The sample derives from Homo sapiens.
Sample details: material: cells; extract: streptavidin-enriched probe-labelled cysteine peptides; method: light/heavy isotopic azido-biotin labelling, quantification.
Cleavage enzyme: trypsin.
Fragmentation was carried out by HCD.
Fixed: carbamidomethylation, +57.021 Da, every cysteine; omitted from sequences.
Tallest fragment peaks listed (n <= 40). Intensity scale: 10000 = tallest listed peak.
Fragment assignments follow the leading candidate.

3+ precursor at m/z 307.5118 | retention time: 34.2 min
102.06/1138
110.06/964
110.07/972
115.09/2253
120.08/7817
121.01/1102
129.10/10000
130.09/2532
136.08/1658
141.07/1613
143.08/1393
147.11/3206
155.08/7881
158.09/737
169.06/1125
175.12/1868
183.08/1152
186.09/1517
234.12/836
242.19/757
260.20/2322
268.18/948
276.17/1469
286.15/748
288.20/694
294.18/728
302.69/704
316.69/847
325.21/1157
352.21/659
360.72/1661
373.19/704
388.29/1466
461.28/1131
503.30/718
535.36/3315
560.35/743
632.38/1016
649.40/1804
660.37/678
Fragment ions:
m/z 147.11: y1
m/z 260.20: y2
m/z 388.29: y3
m/z 535.36: y4
m/z 268.18: y4 2+
m/z 649.40: y5
m/z 325.21: y5 2+
m/z 360.72: y6 2+
m/z 129.10: y1-H2O
m/z 130.09: y1-NH3
m/z 242.19: y2-H2O
m/z 632.38: y5-NH3
m/z 316.69: y5-NH3 2+
m/z 352.21: y6-NH3 2+
m/z 183.08: b2-H2O
m/z 102.06: a1
m/z 115.09: int. AA-CO
m/z 143.08: int. AA
m/z 158.09: int. AN-CO
m/z 186.09: int. AN
m/z 276.17: int. FK
m/z 503.30: int. NFKL
m/z 120.08: immonium F
ID: EAANFKLK
Confidence: 0.99
Runners-up: none found
PTMs: none
Molecular formula: C42H69N11O12
Monoisotopic mass: 919.5127 Da
Precursor mass error: +0.9 ppm
Explained intensity: 67%
Protein match: Signal recognition particle subunit SRP72 (SRP72, O76094)
Location: 452-459
Organism: Homo sapiens
Residues whose order the peaks leave open: E1-A2